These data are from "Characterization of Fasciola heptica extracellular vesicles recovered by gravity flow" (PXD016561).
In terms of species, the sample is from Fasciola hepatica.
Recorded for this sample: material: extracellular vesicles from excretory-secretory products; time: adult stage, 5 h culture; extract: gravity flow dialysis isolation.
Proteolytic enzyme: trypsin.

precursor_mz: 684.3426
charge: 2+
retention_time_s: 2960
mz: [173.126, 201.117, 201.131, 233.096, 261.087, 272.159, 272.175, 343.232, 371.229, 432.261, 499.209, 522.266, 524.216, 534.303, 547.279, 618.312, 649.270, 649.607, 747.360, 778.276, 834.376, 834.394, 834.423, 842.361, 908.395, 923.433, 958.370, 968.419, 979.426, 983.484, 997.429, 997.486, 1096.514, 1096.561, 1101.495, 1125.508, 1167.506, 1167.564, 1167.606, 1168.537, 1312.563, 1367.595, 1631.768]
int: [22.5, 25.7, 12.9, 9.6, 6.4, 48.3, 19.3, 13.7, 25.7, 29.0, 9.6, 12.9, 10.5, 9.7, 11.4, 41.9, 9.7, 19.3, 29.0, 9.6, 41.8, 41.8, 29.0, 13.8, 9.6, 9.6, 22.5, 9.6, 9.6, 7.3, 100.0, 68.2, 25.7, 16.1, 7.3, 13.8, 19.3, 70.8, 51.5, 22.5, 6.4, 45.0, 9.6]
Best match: TVAVYSEADAVSR [99%]
Modified residues: none | Molecular formula: C58H94N16O22 | Error: -1.6 ppm | Explained intensity: 35% | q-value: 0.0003 | Source protein: Propionyl-CoA carboxylase alpha chain (D915_001718, A0A4E0S3G7) | Location: 79-91 | Measured neutral mass: 1366.671 Da | Stretches of unproven order: T1-V2, A10-R13
Marked peaks:
1167.564 y(11)+
272.159 b(3)+
618.312 y(6)+
834.394 y(8)+
432.261 y(4)+
747.360 y(7)+
371.229 b(4)+
1096.514 y(10)+
173.126 a(2)+
343.232 a(4)+
547.279 y(5)+